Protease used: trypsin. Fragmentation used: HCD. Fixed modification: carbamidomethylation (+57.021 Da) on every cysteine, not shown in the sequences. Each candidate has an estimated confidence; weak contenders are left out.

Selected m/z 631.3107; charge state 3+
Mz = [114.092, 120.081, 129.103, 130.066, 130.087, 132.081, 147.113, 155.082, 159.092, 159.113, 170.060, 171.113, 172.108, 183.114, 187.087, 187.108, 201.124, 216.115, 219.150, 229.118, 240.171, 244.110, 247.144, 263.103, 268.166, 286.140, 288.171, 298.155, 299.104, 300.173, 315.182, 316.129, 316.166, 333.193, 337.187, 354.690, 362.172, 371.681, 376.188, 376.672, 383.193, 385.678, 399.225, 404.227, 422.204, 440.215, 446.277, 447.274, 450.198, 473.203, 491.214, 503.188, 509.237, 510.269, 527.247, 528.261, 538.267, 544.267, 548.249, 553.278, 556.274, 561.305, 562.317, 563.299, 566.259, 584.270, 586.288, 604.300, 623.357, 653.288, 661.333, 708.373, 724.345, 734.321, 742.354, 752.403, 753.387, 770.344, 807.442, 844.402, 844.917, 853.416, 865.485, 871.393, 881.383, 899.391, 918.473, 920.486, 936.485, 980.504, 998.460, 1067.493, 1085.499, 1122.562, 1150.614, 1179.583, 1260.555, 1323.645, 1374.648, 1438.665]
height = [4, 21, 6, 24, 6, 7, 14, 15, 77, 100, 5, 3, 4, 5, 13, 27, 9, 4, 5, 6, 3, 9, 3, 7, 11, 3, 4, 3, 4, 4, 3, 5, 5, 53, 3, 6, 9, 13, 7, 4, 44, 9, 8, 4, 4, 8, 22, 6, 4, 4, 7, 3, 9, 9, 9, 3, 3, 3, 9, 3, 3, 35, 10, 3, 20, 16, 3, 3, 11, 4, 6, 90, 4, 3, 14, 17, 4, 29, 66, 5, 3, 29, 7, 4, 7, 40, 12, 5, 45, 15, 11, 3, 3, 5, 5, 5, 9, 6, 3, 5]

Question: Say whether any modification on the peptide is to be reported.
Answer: No, nothing to report.

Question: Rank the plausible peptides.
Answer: SVPGLDGSGWEVFDIWK
Confidence: very high, 99%
Could also be: none

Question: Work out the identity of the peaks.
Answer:
y1+ 147.11
y2+ 333.19
y3+ 446.28
y4+ 561.31
y5+ 708.37
y5++ 354.69
y6+ 807.44
y6++ 404.23
y7+ 936.49
y8+ 1122.56
y9+ 1179.58
y11+ 1323.65
y12+ 1438.67
y15++ 853.42
b2+ 187.11
b11+ 1085.50
y1-H2O+ 129.10
y1-NH3+ 130.09
y2-H2O+ 315.18
y2-NH3+ 316.17
y7-H2O+ 918.47
y8-NH3++ 553.28
a2+ 159.11
int. PG 155.08
int. GL 171.11
int. LD-CO 201.12
int. GW-CO 216.12
int. VF-CO 219.15
int. LD 229.12
int. GW 244.11
int. VF 247.14
int. FD 263.10
int. PGL 268.17
int. GLD 286.14
int. IW 300.17
int. WE 316.13
int. VFD 362.17
int. EVF 376.19
int. PGLD 383.19
int. PGLDG 440.22
int. EVFD 491.21
int. PGLDGS 527.25
immonium F 120.08
immonium W 159.09

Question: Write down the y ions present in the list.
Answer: y1, y2, y3, y4, y5, y6, y7, y8, y9, y11, y12 and y15.